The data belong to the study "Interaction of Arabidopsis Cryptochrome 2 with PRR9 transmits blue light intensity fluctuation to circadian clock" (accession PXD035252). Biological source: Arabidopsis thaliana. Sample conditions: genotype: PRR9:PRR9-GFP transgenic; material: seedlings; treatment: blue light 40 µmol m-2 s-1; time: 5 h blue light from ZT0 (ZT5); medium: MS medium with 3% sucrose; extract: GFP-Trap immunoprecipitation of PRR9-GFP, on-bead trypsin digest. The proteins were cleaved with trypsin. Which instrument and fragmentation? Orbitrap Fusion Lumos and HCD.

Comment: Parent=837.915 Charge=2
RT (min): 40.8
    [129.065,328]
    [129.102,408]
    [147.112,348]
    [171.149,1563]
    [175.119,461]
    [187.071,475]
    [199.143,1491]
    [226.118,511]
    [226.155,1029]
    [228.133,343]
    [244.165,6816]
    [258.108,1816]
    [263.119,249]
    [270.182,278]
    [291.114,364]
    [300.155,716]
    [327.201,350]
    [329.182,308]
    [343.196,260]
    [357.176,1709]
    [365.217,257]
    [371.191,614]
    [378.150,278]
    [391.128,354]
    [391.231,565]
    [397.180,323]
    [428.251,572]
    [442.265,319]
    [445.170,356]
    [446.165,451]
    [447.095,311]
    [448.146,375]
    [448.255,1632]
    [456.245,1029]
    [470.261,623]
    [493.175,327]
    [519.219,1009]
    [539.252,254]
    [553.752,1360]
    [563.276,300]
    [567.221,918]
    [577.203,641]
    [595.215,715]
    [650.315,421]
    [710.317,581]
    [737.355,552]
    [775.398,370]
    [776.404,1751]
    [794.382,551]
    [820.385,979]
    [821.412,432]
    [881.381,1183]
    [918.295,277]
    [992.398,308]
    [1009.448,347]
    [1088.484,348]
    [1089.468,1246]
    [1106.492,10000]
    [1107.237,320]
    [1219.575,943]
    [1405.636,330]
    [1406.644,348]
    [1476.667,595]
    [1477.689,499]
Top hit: VVAGEIPQGNGNSYNR (99%)
Modified residues: none
Formula: C70H111N23O25
Monoisotopic mass: 1673.8121 Da
Share of listed intensity explained: 55%
Bonds covered: 10 of 15
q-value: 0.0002
Order taken from the database: G9-N10, G11-N12, S13-N15
Peak identities: y1 175.119 | y4 539.252 | y6 710.317 | y8 881.381 | y9 1009.448 | y10 1106.492 | y10^2 553.752 | y11 1219.575 | y13 1405.636 | y14 1476.667 | b2 199.143 | b3 270.182 | b4 327.201 | b5 456.245 | y9-NH3 992.398 | y10-H2O 1088.484 | y10-NH3 1089.468 | a2 171.149 | a5 428.251 | int AG 129.065 | int GE 187.071 | int PQ 226.118 | int VAG 228.133 | int AGE 258.108 | int GEI 300.155 | int VAGE 357.176 | int AGEI 371.191 | int PQGN 397.180 | y13 isotope 1406.644